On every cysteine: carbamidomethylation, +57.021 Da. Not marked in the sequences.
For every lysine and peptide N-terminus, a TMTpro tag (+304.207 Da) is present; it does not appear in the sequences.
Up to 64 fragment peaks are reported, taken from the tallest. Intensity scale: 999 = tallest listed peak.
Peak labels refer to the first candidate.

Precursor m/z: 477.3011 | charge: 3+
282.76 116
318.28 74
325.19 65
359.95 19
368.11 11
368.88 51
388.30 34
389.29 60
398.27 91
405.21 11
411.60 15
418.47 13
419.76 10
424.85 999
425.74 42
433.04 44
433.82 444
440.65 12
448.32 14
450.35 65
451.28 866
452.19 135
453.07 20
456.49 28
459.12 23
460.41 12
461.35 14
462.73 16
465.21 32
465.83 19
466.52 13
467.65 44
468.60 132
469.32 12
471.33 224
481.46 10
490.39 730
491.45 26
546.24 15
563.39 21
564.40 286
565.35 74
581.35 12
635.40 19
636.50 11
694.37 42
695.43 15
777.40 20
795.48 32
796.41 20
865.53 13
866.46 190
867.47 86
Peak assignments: 282.76 is y2 2+, 318.28 is y3 2+, 368.88 is y4 2+, 389.29 is b4-H2O 2+, 398.27 is b4 2+, 424.85 is b5-H2O 2+, 433.82 is b5 2+, 451.28 is y1, 452.19 is y1 13C, 471.33 is precursor-H2O 3+, 490.39 is b6 2+, 564.40 is y2, 565.35 is y2 13C, 694.37 is b3, 695.43 is b3 13C, 777.40 is b4-H2O, 795.48 is b4, 796.41 is b4 13C, 866.46 is b5, 867.47 is b5 13C
First choice: EFLTALK (99%)
Elemental formula: C55[13C]14H114N10[15N]4O17 | Monoisotopic mass: 1428.8837 Da | Mass error: -1.6 ppm | Share of listed intensity explained: 84% | Species: Homo sapiens | Residues the ladder does not order: E1-L3

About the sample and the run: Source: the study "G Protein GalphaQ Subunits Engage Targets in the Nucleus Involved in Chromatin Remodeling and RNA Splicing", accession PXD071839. Material from Homo sapiens was analysed. Sample conditions: strain: HEK293A; material: cells; extract: streptavidin pulldown of biotinylated proteins; multiplexed conditions: Galphaq(Q209L)-TurboID, Galphaq(wild type)-TurboID, TurboID-CaaX control. The protein sample was treated with trypsin for digestion. The measurements used Orbitrap Fusion as the mass spectrometer and CID for fragmentation. Fragment masses are of low resolution, good to about 0.5 m/z.